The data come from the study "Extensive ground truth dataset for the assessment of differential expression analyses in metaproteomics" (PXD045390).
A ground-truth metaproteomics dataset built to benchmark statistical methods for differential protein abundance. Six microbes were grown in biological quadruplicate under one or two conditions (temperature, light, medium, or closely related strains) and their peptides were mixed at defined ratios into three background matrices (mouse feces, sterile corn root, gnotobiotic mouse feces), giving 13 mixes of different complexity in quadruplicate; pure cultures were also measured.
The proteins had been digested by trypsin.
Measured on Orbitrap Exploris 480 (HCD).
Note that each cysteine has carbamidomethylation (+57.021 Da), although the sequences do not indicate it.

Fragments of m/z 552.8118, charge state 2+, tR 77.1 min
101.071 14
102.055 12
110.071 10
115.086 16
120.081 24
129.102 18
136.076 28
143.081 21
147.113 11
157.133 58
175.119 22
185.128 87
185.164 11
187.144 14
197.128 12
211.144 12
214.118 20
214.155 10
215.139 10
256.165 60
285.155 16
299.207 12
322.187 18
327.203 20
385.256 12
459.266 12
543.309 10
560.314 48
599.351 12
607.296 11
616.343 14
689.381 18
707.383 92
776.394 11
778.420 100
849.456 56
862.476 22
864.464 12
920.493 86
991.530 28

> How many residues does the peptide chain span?
11 residues in total.

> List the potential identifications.
#1 LAAAAFTNLGR (very high, 99%)

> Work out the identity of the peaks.
778.420 y7 | 707.383 y6 | 185.128 b2 | 920.493 y9 | 256.165 b3 | 157.133 a2 | 849.456 y8 | 560.314 y5 | 991.530 y10 | 120.081 imm(F) | 175.119 y1 | 143.081 int. AA | 214.118 int. AAA | 327.203 b4 | 115.086 int. AA-CO | 285.155 int. NLG | 299.207 a4 | 459.266 y4

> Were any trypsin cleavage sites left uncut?
None.

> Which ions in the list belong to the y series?
y1, y4, y5, y6, y7, y8, y9 and y10.